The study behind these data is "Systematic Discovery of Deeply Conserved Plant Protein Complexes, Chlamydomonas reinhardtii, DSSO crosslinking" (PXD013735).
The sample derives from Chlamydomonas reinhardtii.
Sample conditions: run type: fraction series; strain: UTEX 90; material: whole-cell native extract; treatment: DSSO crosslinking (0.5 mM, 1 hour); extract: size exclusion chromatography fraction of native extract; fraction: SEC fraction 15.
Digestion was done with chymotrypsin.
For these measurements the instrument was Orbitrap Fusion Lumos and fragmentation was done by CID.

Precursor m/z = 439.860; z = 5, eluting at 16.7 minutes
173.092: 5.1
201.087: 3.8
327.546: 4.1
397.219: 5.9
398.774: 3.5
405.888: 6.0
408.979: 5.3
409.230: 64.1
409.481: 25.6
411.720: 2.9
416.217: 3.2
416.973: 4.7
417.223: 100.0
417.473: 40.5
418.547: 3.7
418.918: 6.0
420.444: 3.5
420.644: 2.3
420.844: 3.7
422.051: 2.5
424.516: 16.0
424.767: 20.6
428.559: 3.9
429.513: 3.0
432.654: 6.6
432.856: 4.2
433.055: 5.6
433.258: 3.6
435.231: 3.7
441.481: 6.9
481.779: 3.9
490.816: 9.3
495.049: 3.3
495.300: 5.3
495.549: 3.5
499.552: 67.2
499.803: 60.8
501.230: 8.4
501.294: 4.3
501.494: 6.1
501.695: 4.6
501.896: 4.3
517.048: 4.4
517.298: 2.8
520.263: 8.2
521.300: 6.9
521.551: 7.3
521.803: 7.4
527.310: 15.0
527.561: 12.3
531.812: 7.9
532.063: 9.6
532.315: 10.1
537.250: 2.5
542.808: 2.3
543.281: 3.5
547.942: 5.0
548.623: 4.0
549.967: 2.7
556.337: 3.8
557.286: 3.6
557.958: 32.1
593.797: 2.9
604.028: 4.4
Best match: AEGKDAQKKKMPSPVKRALL 40%
Neutral mass: 2194.264 Da
Peak assignments: y9²⁺ (490.816) | b5 (501.230) | b11³⁺ (405.888) | a2 (173.092) | y16³⁺ (604.028) | y9³⁺ (327.546) | b2 (201.087) | y10²⁺ (556.337) | y7²⁺ (398.774) | b10²⁺ (542.808)